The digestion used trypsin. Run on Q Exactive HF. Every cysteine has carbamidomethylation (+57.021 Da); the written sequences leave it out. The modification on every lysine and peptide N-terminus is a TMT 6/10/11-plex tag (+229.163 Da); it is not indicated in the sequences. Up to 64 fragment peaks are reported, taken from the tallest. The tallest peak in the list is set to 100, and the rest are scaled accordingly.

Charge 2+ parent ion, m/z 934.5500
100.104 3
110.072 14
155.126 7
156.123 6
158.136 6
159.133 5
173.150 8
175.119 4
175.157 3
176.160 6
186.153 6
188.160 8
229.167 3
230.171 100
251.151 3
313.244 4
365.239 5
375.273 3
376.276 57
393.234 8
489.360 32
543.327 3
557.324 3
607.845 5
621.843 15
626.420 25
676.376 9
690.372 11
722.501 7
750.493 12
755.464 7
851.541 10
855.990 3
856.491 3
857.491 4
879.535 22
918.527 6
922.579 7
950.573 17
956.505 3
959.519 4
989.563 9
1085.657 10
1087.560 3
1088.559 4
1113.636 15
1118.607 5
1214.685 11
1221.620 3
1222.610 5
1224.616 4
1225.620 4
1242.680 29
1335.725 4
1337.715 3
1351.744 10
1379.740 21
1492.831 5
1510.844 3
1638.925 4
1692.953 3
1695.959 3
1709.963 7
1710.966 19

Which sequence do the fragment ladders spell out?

Precursor m/z = 934.5500, charge = 2+, neutral mass = 1867.085 Da.

y series, reading in from the C-terminus, initial value water plus a proton (19.018):
y1 376.276: +357.258 = K(+229.16)
y2 489.360: +113.084 = L/I
y3 626.420: +137.060 = H
y4 755.464: +129.044 = E
y5 918.527: +163.063 = Y
y6 989.563: +71.036 = A
y7 1118.607: +129.044 = E
Intact peptide (MH+) less the final y ion: 749.49 = tentatively K(+229.16) + Y, after taking off the terminal +229.16, order unknown

b series, N-terminal end first, starting from the mass of a proton (1.007):
b1 393.234: +392.227 = Y with the terminal +229.16
b2 750.493: +357.259 = K(+229.16)
b3 879.535: +129.042 = E
b4 950.573: +71.038 = A
b5 1113.636: +163.063 = Y
b6 1242.680: +129.044 = E
b7 1379.740: +137.060 = H
b8 1492.831: +113.091 = L/I
Delta mass, final b ion to full peptide (MH+ minus water): 357.25 = K(+229.16)

YKEAYEHIK matches; calculated mass 1867.081 Da. The ladders do not distinguish L from I.

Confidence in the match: 99%
Assignments: tag ion = 230.171, y1 = 376.276, y2 = 489.360, b6 = 1242.680, y3 = 626.420, b3 = 879.535, b7 = 1379.740, b4 = 950.573, b6^2 = 621.843, b5 = 1113.636, Imm-H = 110.072, b2 = 750.493, a6 = 1214.685, b7^2 = 690.372, a3 = 851.541, a7 = 1351.744, y6 = 989.563, b1 = 393.234, a2 = 722.501, y4 = 755.464, a4 = 922.579, y5 = 918.527, a1 = 365.239, y7 = 1118.607, b8 = 1492.831, internal HI = 251.151, b5^2 = 557.324